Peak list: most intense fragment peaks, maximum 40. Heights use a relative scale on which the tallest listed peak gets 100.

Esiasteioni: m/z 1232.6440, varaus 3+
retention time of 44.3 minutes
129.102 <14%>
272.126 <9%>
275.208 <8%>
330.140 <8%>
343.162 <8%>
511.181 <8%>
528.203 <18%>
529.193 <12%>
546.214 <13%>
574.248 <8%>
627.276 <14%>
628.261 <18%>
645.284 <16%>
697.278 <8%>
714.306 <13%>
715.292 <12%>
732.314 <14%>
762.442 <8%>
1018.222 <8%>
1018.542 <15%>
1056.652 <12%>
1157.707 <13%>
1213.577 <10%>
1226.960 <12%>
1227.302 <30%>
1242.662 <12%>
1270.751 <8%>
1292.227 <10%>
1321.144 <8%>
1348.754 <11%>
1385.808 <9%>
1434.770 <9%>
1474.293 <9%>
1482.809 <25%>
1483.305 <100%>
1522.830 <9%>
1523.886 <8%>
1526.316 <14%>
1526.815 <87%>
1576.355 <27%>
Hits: {"ASGNSEVSPGDIVMAKVETAMVHDITGPLSVNTLKK": "90%"}
Chemical formula: C158H267N43O54S2; Calculated monoisotopic mass: 3694.8910 Da; Bond coverage: 11 of 35; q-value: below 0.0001; Species: Methanococcus maripaludis; Order taken from the database: A1-N4, S5-E6, P9-V13, M14-V22, G27-L34
Peak labels:
129.102	y1-H2O
275.208	y2
330.140	b4
528.203	b6-H2O
529.193	b6-NH3
546.214	b6
627.276	b7-H2O
628.261	b7-NH3
645.284	b7
714.306	b8-H2O
715.292	b8-NH3
732.314	b8
1018.542	y19-H2O^2
1056.652	y10
1157.707	y11
1213.577	b13
1226.960	precursor-NH3^3
1227.302	precursor-NH3^3 13C
1270.751	y12
1385.808	y13
1474.293	y28-NH3^2
1482.809	y28^2
1522.830	y14
1526.316	y29^2

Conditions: Species in the dataset: Nitratidesulfovibrio vulgaris str. Hildenborough and Methanococcus maripaludis S2. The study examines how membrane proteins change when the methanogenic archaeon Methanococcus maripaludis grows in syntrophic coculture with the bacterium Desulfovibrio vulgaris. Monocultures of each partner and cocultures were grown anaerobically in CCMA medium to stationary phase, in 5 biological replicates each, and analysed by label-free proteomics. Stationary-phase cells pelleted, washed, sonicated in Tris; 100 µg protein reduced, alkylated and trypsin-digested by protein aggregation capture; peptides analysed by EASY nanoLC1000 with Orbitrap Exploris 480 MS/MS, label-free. Experimental condition: treatment: monoculture; material: whole cells; medium: CCMA medium, anaerobic, 37 °C; time: stationary phase. Protease: trypsin. Setup: Orbitrap Exploris 480, HCD.